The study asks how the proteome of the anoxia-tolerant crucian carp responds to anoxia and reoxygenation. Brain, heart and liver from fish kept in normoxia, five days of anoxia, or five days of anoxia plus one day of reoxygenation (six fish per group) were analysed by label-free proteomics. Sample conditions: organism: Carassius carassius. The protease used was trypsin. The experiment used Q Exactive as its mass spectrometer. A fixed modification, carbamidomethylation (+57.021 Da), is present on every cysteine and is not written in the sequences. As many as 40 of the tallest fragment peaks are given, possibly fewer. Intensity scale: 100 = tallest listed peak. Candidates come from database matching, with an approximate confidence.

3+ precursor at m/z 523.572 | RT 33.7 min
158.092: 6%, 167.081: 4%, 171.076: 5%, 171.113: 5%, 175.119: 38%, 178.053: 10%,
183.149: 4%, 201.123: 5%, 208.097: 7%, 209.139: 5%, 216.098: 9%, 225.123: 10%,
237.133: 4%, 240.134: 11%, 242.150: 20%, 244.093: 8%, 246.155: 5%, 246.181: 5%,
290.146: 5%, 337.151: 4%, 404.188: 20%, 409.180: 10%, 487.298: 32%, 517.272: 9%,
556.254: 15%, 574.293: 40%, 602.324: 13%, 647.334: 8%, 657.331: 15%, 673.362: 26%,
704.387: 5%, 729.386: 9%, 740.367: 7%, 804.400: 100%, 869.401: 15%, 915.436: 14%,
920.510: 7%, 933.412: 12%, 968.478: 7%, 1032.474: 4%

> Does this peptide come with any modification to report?
Yes, oxidation on M7 and oxidation on M8.

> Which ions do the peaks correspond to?
  175.119 y1 +R
  290.146 y2 +D
  404.188 y3 +N
  517.272 y4 +L
  574.293 y5 +G
  216.098 b2 +TN
  158.092 y1-NH3
  657.331 y6-CH4SO
  933.412 y8-CH4SO
  1032.474 y9-CH4SO

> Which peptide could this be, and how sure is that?
1. TNEKVEM(ox)M(ox)GLNDR [near certain]

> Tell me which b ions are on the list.
b2.

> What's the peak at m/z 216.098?
The annotation at m/z 216.098 is b2, which stands for the first 2 residues (TN), charge 1+.